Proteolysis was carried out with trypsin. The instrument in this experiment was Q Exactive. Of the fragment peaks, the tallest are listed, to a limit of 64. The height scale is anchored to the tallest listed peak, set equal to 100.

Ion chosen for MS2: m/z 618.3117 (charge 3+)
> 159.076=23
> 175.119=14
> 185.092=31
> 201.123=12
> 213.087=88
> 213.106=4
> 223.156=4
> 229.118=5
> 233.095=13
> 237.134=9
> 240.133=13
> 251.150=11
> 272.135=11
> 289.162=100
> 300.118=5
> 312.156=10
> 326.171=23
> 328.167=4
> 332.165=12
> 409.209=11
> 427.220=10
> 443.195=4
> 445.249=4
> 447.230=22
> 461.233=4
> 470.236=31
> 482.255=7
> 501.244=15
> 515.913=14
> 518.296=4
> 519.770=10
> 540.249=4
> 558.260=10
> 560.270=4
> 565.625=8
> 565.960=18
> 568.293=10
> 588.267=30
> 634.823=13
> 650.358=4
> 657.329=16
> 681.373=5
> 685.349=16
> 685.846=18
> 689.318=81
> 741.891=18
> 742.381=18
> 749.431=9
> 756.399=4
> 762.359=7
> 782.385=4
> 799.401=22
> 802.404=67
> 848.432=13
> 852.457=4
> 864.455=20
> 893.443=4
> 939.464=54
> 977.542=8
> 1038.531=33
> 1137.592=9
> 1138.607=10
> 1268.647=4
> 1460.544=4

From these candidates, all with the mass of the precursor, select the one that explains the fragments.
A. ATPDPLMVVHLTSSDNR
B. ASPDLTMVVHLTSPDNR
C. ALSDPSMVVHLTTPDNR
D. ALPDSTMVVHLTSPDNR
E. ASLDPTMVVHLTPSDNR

B. Matches (b and y ions) = 2 for A, 16 for B, 4 for C, 14 for D and 14 for E.

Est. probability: 0.99
Fragment matches: 175.119 (y1) | 289.162 (y2) | 501.244 (y4) | 689.318 (y6) | 802.404 (y7) | 939.464 (y8) | 470.236 (y8²⁺) | 1038.531 (y9) | 519.770 (y9²⁺) | 1137.592 (y10) | 1268.647 (y11) | 634.823 (y11²⁺) | 685.349 (y12²⁺) | 741.891 (y13²⁺) | 799.401 (y14²⁺) | 565.625 (y15³⁺) | 159.076 (b2) | 272.135 (y2-NH3) | 461.233 (y8-H2O²⁺) | 185.092 (int(SP)) | 201.123 (int(DL-CO)) | 213.087 (int(PD)) | 223.156 (int(HL-CO)) | 229.118 (int(DL)) | 233.095 (int(TM)) | 237.134 (int(VH)) | 251.150 (int(HL)) | 300.118 (int(SPD)) | 326.171 (int(PDL)) | 332.165 (int(TMV)) | 427.220 (int(PDLT)) | 445.249 (int(LTMV)) | 558.260 (int(PDLTM)) | 657.329 (int(PDLTMV)) | 685.846 (y12²⁺ iso1)